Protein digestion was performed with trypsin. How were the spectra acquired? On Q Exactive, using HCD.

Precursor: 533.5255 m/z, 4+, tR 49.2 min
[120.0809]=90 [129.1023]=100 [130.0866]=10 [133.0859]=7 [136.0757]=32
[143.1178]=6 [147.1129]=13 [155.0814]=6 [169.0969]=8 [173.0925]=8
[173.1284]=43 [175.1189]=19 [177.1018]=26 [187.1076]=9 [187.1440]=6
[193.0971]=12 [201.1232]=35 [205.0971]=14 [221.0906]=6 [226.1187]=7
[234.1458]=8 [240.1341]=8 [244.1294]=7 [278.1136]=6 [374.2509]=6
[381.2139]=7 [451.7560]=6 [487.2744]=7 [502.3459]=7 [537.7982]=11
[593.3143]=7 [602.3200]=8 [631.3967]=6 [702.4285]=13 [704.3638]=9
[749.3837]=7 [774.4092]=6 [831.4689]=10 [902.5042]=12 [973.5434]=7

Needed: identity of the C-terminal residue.
That is lysine (K).

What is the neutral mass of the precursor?
Computed: 2130.073 Da. Method: (m/z − 1.00728) × 4.

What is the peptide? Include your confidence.
- SLGYGFVGFETAAEAEKARK | 0.99

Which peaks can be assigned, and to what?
[(129.10, "y1-18"), (120.08, "immonium F"), (173.13, "a2"), (201.12, "b2"), (136.08, "immonium Y"), (177.10, "internal GF-28"), (205.10, "internal GF"), (147.11, "y1"), (702.43, "y6"), (902.50, "y8"), (193.10, "internal GY-28"), (537.80, "y10^2"), (831.47, "y7"), (130.09, "y1-17"), (704.36, "y13^2"), (173.09, "internal TA"), (240.13, "b3-18"), (602.32, "y11^2"), (226.12, "internal TAA-18"), (487.27, "y9^2"), (244.13, "internal TAA"), (973.54, "y9"), (593.31, "y11-18^2"), (502.35, "y4"), (374.25, "y3"), (278.11, "internal GYG"), (155.08, "internal TA-18"), (451.76, "y8^2"), (221.09, "internal GY")]

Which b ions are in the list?
b2.